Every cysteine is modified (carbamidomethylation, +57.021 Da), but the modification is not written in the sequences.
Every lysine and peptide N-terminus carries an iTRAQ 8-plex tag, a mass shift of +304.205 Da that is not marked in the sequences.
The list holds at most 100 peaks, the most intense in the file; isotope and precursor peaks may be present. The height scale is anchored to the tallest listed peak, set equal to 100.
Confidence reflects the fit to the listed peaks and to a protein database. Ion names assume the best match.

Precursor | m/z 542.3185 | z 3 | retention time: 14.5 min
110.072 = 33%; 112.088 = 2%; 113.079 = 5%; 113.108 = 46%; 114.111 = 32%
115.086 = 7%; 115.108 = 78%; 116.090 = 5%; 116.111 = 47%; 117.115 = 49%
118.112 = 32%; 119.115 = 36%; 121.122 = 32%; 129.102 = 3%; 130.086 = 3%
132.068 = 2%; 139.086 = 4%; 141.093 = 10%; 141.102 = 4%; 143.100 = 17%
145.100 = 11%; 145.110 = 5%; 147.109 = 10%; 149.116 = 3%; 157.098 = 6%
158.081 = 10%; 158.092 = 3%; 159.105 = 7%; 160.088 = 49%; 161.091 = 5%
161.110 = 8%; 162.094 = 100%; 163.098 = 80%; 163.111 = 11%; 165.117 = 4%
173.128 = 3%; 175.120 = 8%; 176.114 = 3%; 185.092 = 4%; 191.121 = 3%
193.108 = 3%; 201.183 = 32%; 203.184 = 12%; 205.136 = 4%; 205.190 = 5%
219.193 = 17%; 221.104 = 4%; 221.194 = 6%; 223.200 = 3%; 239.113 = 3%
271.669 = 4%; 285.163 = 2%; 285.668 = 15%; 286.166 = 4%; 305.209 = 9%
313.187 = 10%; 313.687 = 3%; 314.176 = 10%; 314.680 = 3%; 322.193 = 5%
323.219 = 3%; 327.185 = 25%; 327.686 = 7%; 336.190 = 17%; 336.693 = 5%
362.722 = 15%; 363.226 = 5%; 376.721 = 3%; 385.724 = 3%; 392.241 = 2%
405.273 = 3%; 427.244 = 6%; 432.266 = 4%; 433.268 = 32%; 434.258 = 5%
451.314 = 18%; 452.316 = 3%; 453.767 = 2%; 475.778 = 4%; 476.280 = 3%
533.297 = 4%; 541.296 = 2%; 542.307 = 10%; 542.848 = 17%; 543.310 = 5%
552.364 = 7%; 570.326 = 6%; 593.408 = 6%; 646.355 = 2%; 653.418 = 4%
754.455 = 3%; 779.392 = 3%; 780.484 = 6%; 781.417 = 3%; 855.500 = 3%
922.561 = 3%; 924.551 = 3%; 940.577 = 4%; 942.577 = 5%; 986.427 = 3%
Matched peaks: 110.072 is immonium H | 113.108 is reporter ion | 114.111 is reporter ion | 115.108 is reporter ion | 116.111 is reporter ion | 117.115 is reporter ion | 118.112 is reporter ion | 119.115 is reporter ion | 121.122 is reporter ion | 285.668 is b2++ | 286.166 is b2++ M+1 | 305.209 is cleaved tag | 327.185 is b3-H2O++ | 327.686 is b3-H2O++ M+1 | 336.190 is b3++ | 336.693 is b3++ M+1 | 376.721 is b4-H2O++ | 385.724 is b4++ | 405.273 is a1 | 427.244 is b5-H2O++ | 433.268 is b1 | 451.314 is y1 | 452.316 is y1 M+1 | 552.364 is y2 | 570.326 is b2 | 754.455 is y4 | 855.500 is y5
Suggested sequence: QHTVTTTTK - 99%
Modified residues: only the fixed ones; Formula: C56[13C]14H121N19[15N]2O22; Theoretical neutral mass: 1623.9405 Da; From protein: Major prion protein (PRNP, P04156); Protein's organism: Homo sapiens; Measured neutral mass: 1623.934 Da; Order not shown by the fragments: none

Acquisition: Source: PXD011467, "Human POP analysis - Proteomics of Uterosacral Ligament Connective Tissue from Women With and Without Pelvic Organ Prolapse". The sample was taken from Homo sapiens. Experimental condition: material: uterosacral ligament connective tissue. Digested with trypsin. The measurements were made on Q Exactive.